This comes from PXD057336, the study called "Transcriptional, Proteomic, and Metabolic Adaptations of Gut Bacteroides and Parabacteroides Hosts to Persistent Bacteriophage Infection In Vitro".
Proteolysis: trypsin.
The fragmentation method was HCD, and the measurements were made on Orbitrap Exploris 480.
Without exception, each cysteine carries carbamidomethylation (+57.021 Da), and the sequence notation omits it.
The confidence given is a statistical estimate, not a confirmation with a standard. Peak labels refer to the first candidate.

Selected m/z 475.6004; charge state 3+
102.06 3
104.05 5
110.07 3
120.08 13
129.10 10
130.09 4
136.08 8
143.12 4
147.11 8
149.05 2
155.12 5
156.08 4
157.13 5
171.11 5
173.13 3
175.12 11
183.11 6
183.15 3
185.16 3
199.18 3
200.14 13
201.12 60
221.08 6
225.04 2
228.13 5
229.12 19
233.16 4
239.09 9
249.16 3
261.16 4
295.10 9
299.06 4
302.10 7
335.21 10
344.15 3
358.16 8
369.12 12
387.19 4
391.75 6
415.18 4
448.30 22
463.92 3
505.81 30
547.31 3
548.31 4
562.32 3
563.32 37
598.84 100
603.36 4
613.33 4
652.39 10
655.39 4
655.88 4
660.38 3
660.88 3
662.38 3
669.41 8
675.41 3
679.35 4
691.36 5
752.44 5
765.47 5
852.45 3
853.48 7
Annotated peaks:
y10++ 598.84
a2+ 201.12
y9++ 563.32
y8++ 505.81
y7++ 448.30
b2+ 229.12
y1+ 175.12
y5++ 335.21
y5-NH3+ 652.39
y5+ 669.41
internal ADD 302.10
y6++ 391.75
y6-NH3+ 765.47
a4+ 387.19
b4+ 415.18
y11++ 655.39
internal DDI 344.15
Best match: N(+0.98)LADDILPQLRR, probability 95%
Mods: deamidation on N1
Molecular formula: C61H105N19O20
Cleavages seen: 8 of 11
Neutral mass: 1423.779 Da